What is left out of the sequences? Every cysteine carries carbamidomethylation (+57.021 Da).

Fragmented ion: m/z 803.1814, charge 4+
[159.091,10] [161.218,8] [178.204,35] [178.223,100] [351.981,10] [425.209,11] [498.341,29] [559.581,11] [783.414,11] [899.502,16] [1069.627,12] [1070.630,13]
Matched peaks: 498.341 -> y4, 899.502 -> y7, 1069.627 -> y9, 159.091 -> imm. W, 1070.630 -> y9 isotope
Putative peptide: LMPNLYPPETIADGVK(gg)SSIGLNTWPIIR
Assignment confidence: 60%
Runners-up: none in contention

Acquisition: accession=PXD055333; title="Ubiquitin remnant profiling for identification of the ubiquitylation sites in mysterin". The sample was taken from Homo sapiens. Sample details: strain: HEK293T; material: cells; genotype: mysterin RING finger mutant (H4014N) overexpression; extract: K-ε-GG ubiquitin remnant peptide enrichment. Enzyme: trypsin. Fragment spectra were generated by HCD and measured on Orbitrap Fusion Lumos.